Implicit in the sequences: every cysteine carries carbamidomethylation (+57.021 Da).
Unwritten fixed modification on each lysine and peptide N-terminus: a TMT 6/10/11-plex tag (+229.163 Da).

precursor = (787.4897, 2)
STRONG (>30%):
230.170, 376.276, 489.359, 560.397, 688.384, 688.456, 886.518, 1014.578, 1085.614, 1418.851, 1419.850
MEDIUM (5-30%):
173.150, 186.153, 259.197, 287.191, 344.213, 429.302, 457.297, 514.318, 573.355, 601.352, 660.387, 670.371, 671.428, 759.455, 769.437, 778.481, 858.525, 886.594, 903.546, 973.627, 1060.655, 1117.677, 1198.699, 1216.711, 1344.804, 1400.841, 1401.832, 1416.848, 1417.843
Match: GGLGSSVVQALK
P(correct): 99%
Error: +2.8 ppm; Intensity explained: 73%; Backbone bonds with an ion: 10 of 11; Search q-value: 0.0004; Neutral mass: 1572.965 Da
Identified fragments:
230.170,whole tag
259.197,a1
287.191,b1
344.213,b2
376.276,y1
429.302,a3
457.297,b3
489.359,y2
514.318,b4
560.397,y3
573.355,a5
601.352,b5
660.387,a6
670.371,b6-H2O
671.428,y4-NH3
688.384,b6
688.456,y4
769.437,b7-H2O
778.481,precursor-H2O^2
858.525,a8
886.518,b8
886.594,y6
973.627,y7
1014.578,b9
1060.655,y8
1085.614,b10
1117.677,y9
1198.699,b11

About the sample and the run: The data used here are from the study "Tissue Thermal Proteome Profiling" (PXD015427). Source organism: Rattus norvegicus. The digesting enzyme was trypsin. MS/MS on Q Exactive, fragmentation by HCD.